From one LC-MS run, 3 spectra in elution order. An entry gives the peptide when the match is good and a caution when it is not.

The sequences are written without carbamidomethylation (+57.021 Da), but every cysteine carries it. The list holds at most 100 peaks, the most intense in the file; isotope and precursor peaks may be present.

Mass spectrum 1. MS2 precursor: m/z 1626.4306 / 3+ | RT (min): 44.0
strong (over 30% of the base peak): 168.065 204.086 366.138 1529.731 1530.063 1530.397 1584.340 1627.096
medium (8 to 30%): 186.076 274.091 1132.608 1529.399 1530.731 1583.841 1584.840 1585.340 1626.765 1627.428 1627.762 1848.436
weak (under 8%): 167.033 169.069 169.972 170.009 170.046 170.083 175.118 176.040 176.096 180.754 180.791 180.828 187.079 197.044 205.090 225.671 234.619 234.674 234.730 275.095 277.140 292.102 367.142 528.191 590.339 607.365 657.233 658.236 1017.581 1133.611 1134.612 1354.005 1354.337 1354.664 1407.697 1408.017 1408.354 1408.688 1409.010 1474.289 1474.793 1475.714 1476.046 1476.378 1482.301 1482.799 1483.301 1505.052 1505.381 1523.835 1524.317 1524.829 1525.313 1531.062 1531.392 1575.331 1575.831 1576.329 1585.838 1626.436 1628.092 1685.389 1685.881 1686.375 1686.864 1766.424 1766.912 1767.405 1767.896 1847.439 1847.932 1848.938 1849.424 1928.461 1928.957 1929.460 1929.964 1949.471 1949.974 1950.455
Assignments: 175.12 y1, 607.37 b5, 1017.58 b9, 1132.61 b10, 1475.71 y14-NH3, 590.34 b5-NH3, 168.07 oxonium HexNAc-2H2O, 186.08 oxonium HexNAc-H2O, 204.09 oxonium HexNAc, 274.09 oxonium NeuAc-H2O, 292.10 oxonium NeuAc, 366.14 oxonium HexHexNAc, 528.19 oxonium Hex2HexNAc, 657.23 oxonium HexHexNAcNeuAc, 1482.30 Y0++, 1583.84 Y1++, 1685.39 Y2++, 1847.44 Y4++, 1928.46 Y5++, 169.07 oxonium HexNAc-2H2O isotope, 187.08 oxonium HexNAc-H2O isotope, 205.09 oxonium HexNAc isotope, 275.10 oxonium NeuAc-H2O isotope, 367.14 oxonium HexHexNAc isotope, 658.24 oxonium HexHexNAcNeuAc isotope, 1133.61 b10 isotope, 1134.61 b10 2nd isotope, 1482.80 Y0++ isotope, 1483.30 Y0++ 2nd isotope, 1584.34 Y1++ isotope, 1584.84 Y1++ 2nd isotope, 1585.34 Y1++ 3rd isotope, 1685.88 Y2++ isotope, 1686.38 Y2++ 2nd isotope, 1686.86 Y2++ 3rd isotope, 1847.93 Y4++ isotope, 1848.44 Y4++ 2nd isotope, 1848.94 Y4++ 3rd isotope, 1928.96 Y5++ isotope, 1929.46 Y5++ 2nd isotope, 1929.96 Y5++ 3rd isotope
Peptide call: LSLHRPALEDLLLGSEAN(HexNAc4Hex5NeuAc1)LTCTLTGLR
Conf.: high
Calculated monoisotopic mass: 4876.2680 Da | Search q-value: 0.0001 | Measured neutral mass: 4876.270 Da | Order taken from the database: L1-R5, P6-E9, L11-L26

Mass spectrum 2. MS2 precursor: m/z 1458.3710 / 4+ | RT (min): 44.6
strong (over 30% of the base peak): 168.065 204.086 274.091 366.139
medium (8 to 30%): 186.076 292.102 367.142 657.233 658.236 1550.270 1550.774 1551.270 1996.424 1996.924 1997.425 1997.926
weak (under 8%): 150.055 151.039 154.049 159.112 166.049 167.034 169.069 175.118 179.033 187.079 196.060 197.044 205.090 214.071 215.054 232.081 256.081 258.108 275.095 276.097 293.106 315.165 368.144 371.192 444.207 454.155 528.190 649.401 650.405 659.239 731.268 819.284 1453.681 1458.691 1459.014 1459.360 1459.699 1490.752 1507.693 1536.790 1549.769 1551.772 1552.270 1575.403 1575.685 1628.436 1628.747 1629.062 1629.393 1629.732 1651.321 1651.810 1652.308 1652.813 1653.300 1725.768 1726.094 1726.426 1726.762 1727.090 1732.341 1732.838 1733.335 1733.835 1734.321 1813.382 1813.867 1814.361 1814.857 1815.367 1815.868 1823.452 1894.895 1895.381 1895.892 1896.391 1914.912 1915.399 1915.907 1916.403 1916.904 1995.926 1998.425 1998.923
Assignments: no assignments
Peptide call: unidentified
Measured neutral mass: 5829.455 Da

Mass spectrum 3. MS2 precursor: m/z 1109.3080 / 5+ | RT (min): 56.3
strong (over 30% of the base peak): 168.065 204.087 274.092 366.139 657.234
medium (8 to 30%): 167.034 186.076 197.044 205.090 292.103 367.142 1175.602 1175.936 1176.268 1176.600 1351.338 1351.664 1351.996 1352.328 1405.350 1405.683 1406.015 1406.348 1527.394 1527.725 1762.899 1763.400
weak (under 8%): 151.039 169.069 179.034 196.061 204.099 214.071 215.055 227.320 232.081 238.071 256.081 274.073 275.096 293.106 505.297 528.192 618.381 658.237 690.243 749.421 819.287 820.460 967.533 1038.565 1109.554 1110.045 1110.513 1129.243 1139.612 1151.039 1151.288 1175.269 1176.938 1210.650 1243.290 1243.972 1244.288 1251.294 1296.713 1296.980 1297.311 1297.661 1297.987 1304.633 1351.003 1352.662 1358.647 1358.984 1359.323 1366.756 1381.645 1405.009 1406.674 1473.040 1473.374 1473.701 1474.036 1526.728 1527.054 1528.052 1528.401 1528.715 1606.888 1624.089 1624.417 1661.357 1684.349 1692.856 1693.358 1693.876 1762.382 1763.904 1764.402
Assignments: 505.30 y5, 618.38 y6, 749.42 y7, 820.46 y8, 967.53 y9, 1038.57 y10, 1139.61 y11, 1210.65 y12, 1606.89 y16, 168.07 oxonium HexNAc-2H2O, 186.08 oxonium HexNAc-H2O, 204.09 oxonium HexNAc, 274.09 oxonium NeuAc-H2O, 292.10 oxonium NeuAc, 366.14 oxonium HexHexNAc, 528.19 oxonium Hex2HexNAc, 657.23 oxonium HexHexNAcNeuAc, 1304.63 Y4+++, 1358.65 Y5+++, 1692.86 Y1++, 169.07 oxonium HexNAc-2H2O isotope, 205.09 oxonium HexNAc isotope, 275.10 oxonium NeuAc-H2O isotope, 293.11 oxonium NeuAc isotope, 367.14 oxonium HexHexNAc isotope, 658.24 oxonium HexHexNAcNeuAc isotope, 1358.98 Y5+++ isotope, 1359.32 Y5+++ 2nd isotope, 1693.36 Y1++ isotope
Peptide call: QLAHQSN(HexNAc7Hex4NeuAc1)STNIFFSPVSIATAFAMLSLGTK
Conf.: high
Calculated monoisotopic mass: 5541.4901 Da | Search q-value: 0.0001 | Measured neutral mass: 5541.504 Da | Order taken from the database: Q1-S14, P15-I18, S26-K30

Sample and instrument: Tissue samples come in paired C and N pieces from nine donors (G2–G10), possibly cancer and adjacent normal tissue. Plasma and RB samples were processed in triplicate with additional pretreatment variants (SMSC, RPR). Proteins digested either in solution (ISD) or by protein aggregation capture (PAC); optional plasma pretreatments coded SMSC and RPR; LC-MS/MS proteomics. Protease: trypsin. Fragmentation by HCD.